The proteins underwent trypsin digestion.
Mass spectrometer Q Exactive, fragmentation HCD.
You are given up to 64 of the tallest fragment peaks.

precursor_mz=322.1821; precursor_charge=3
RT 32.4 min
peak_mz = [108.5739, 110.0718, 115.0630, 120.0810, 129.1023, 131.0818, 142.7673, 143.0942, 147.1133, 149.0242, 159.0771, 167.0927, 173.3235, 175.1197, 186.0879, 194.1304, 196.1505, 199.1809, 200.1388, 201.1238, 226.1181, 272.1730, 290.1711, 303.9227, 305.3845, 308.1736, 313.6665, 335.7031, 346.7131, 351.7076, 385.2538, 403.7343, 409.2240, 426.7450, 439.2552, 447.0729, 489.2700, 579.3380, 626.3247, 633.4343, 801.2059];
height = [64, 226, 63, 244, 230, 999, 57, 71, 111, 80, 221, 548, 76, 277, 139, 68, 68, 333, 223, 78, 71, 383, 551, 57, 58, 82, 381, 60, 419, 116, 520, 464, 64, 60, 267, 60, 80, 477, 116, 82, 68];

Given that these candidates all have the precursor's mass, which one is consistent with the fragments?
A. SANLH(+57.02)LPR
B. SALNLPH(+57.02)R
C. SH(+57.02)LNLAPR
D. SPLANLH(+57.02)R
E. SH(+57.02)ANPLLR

SANLH(+57.02)LPR, listed as A.

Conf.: 90%
Peak annotations: immonium H at 110.0718; a2 at 131.0818; b2 at 159.0771; y1 at 175.1197; internal-AN at 186.0879; y2 at 272.1730; y4²⁺ at 290.1711; internal-LH(+57.02) at 308.1736; y5²⁺ at 346.7131; y3 at 385.2538; y6²⁺ at 403.7343; y7²⁺ at 439.2552; y4 at 579.3380